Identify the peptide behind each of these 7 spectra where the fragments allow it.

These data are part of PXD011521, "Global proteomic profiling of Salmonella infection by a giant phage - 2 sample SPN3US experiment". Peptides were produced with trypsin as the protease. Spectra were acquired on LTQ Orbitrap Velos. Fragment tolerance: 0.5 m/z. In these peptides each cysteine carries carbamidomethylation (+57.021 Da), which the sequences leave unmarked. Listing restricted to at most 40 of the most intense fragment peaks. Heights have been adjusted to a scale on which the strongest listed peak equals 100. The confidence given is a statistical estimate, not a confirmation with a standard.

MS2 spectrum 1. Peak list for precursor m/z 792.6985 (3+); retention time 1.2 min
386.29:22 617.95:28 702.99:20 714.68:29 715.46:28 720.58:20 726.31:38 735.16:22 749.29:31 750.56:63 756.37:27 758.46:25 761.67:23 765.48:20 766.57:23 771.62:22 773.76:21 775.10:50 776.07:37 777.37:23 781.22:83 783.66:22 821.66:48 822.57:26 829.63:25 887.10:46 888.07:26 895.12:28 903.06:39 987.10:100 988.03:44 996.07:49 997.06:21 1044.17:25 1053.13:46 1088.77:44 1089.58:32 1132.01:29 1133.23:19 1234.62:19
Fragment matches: {"y_7": 765.48, "y_12": 1234.62, "y_12 2+": 617.95, "y_14 2+": 714.68, "y_15 2+": 750.56, "y_17 2+": 821.66, "y_18 2+": 887.10, "y_19 2+": 996.07, "y_20 2+": 1053.13, "y_21 2+": 1088.77, "y_21 3+": 726.31, "y_22 2+": 1132.01, "b_4": 386.29, "b_6": 735.16, "y_20-H2O 2+": 1044.17}
Leading candidate: LSANW(diox)MAAAGHPGEDAGLYDAVK
How sure: 25%
Next best: LSANWM(diox)AAAGHPGEDAGLYDAVK [15%]

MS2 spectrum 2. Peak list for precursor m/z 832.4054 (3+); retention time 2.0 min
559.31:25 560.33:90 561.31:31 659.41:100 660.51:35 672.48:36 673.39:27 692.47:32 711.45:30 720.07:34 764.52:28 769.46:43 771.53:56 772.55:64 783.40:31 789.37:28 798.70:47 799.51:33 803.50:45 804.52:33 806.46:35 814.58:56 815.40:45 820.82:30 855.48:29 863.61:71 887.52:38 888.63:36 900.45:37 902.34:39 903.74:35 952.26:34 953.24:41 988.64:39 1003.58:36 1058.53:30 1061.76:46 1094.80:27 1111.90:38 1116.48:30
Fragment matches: {"y_5": 560.33, "y_6": 659.41, "y_7": 772.55, "y_8": 887.52, "y_9": 988.64, "y_13 2+": 720.07, "y_16 2+": 863.61, "y_5 13C": 561.31, "y_6 13C": 660.51}
Leading candidate: VNTGSVLVESAGETM(diox)TDIVNAVTR
How sure: 35%

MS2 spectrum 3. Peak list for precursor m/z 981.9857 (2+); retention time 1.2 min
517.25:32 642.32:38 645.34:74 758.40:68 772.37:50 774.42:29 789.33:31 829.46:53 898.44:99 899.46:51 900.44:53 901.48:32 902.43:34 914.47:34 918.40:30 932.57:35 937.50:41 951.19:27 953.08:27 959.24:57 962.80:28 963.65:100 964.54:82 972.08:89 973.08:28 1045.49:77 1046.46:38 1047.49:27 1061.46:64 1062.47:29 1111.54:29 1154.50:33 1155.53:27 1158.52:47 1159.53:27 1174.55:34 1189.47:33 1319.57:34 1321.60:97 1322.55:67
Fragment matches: none made
Leading candidate: unknown

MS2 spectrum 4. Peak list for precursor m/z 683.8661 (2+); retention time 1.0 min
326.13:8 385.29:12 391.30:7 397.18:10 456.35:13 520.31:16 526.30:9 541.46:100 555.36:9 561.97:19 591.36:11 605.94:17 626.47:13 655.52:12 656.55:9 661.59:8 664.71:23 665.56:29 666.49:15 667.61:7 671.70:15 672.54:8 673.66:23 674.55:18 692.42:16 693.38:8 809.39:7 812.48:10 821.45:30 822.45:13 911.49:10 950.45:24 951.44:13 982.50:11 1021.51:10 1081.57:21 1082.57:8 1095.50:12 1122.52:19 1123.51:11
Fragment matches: {"y_3": 385.29, "y_4": 456.35, "y_6": 626.47, "y_8": 812.48, "y_11": 1081.57, "y_11 2+": 541.46, "y_12 2+": 605.94, "y_13 2+": 655.52, "b_10": 911.49, "b_11": 982.50, "b_12": 1095.50, "y_5 or b_6": 555.36, "y_11 13C": 1082.57}
Leading candidate: GVQ(deam)PGDSVAVALPR
How sure: 95%
Chemical formula: C59H99N17O20

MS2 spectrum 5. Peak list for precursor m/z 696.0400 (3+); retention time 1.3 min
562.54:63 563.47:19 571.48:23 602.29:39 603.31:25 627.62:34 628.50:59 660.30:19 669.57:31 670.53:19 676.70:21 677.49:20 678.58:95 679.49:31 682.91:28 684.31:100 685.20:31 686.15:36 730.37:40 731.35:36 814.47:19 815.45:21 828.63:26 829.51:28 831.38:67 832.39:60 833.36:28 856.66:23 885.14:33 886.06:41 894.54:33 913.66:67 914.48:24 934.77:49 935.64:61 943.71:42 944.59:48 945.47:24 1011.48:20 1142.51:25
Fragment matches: {"y_5": 602.29, "y_6": 730.37, "y_7": 831.38, "y_8": 944.59, "y_16 2+": 894.54, "b_8": 829.51, "b_11": 1142.51, "b_17 2+": 913.66, "y_7-NH3": 814.47, "b_10-H2O": 1011.48, "b_12 2+ or b_6": 628.50, "y_8 13C": 945.47}
Leading candidate: AQVIN(deam)TNSLSLLTQNNLNK
How sure: 40%
Next best: AQVINTN(deam)SLSLITQNNINK [30%]

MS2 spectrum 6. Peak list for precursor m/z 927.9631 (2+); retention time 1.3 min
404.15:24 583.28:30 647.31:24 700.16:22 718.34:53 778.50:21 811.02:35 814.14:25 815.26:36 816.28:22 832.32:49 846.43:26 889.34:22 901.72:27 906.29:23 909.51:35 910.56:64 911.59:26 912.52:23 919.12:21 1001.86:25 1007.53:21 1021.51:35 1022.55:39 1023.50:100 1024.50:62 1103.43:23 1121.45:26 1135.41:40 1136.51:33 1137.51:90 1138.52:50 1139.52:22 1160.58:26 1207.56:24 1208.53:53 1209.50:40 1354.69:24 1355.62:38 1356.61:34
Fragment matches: {"y_4": 404.15, "y_9": 1023.50, "y_10": 1137.51, "y_11": 1208.53, "y_12": 1355.62, "y_14 2+": 778.50, "y_15 2+": 814.14, "b_6": 647.31, "b_7": 718.34, "b_8": 832.32, "b_7-H2O": 700.16, "b_8-NH3": 815.26, "parent-H2O 2+": 919.12, "b_8-NH3 13C": 816.28, "y_9 13C": 1024.50, "y_10 13C": 1138.52, "y_11 13C": 1209.50, "y_12 13C": 1356.61}
Leading candidate: EVAAEFANPVM(ox)LYSIGK
How sure: 80%
Next best: EVAAEFANP(ox)VMLYSIGK [10%]

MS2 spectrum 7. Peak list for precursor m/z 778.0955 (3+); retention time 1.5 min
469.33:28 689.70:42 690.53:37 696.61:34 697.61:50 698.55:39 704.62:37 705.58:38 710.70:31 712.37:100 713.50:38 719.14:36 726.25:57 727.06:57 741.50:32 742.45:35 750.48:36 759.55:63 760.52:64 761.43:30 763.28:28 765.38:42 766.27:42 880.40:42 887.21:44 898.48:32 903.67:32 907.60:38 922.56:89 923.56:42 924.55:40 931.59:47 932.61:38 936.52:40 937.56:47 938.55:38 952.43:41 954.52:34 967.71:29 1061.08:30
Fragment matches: {"y_6": 712.37, "y_8": 922.56, "y_19 2+": 967.71, "b_10": 880.40, "b_11": 937.56, "b_5 or b_11 2+": 469.33, "y_6 13C": 713.50, "y_8 13C": 923.56}
Leading candidate: AVINAGPGSLGPVNM(diox)PIPVIIDR
How sure: 40%